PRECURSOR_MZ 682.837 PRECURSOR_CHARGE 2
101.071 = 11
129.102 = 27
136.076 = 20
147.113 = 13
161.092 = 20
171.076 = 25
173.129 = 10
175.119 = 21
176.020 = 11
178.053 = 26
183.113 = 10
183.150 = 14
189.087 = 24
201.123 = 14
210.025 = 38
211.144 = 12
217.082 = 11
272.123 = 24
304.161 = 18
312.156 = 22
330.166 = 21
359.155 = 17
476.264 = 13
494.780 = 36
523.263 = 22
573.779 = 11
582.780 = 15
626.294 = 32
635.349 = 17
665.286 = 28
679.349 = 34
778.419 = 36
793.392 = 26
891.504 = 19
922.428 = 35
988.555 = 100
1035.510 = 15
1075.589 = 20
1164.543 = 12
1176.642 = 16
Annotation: y(7)+ at 922.428 | y(10)++ at 626.294 | y(5)+ at 665.286 | y(6)+ at 793.392 | b(3)-H2O+ at 312.156 | b(3)+ at 330.166 | y(1)+ at 175.119 | y(2)+ at 304.161 | y(8)+ at 1035.510 | y(9)++ at 582.780 | b(2)+ at 201.123 | y(9)+ at 1164.543 | y(9)-H2O++ at 573.779 | a(2)+ at 173.129 | b(2)-H2O+ at 183.113
Top hit: ISELEKTMEER
Assignment confidence: confident, 99%
Theoretical neutral mass: 1363.6653 Da | Share of listed intensity explained: 32% | Backbone bonds with an ion: 8 of 10 | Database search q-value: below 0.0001 | Measured neutral mass: 1363.659 Da | Order not shown by the fragments: T7-E9

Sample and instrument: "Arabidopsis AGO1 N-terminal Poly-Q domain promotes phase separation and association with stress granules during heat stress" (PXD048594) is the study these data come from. Material from Arabidopsis thaliana was analysed. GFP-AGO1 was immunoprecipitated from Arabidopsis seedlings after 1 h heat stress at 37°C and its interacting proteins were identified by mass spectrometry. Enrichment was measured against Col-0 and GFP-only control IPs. Conditions of this sample: material: seedlings, GFP immunoprecipitate. Digestion of the proteins employed trypsin. MS instrument: Q Exactive Plus.